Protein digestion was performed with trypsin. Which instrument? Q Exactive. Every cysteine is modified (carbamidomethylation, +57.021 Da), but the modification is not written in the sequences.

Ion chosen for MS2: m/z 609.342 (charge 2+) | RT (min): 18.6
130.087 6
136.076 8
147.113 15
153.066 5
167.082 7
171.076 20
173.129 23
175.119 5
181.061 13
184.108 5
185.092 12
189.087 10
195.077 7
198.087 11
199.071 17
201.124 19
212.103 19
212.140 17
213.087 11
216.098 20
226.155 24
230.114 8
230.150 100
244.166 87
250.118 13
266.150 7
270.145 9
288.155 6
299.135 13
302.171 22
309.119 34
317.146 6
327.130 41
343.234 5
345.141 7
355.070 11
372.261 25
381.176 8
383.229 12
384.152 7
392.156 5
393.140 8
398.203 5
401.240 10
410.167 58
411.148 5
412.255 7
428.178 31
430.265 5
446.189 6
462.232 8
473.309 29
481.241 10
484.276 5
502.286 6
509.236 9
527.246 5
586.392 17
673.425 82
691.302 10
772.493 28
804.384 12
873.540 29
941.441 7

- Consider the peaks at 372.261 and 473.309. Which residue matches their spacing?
  The gap equals 101.048 and corresponds to threonine (T), which has a residue mass of 101.048.

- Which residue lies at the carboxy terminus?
  Lysine, symbol K.

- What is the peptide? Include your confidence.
  #1 ESQTVSITKPK (almost certain, 99%)

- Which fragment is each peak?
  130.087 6 y1-NH3
136.076 8 ?
147.113 15 y1
153.066 5 ?
167.082 7 ?
171.076 20 ?
173.129 23 internal TV-CO
175.119 5 ?
181.061 13 ?
184.108 5 ?
185.092 12 ?
189.087 10 a2
195.077 7 ?
198.087 11 internal SQ-H2O
199.071 17 b2-H2O
201.124 19 internal TV
212.103 19 internal QT-H2O
212.140 17 internal TK-H2O
213.087 11 ?
216.098 20 internal SQ
226.155 24 y2-H2O
230.114 8 internal QT
230.150 100 internal TK
244.166 87 y2
250.118 13 ?
266.150 7 ?
270.145 9 internal TVS-H2O
288.155 6 internal TVS
299.135 13 ?
302.171 22 internal SIT
309.119 34 ?
317.146 6 a3
327.130 41 b3-H2O
343.234 5 internal ITK
345.141 7 b3
355.070 11 ?
372.261 25 y3
381.176 8 ?
383.229 12 ?
384.152 7 ?
392.156 5 ?
393.140 8 ?
398.203 5 ?
401.240 10 internal TVSI
410.167 58 ?
411.148 5 ?
412.255 7 ?
428.178 31 b4-H2O
430.265 5 internal SITK
446.189 6 b4
462.232 8 ?
473.309 29 y4
481.241 10 ?
484.276 5 ?
502.286 6 ?
509.236 9 ?
527.246 5 b5-H2O
586.392 17 y5
673.425 82 y6
691.302 10 ?
772.493 28 y7
804.384 12 ?
873.540 29 y8
941.441 7 ?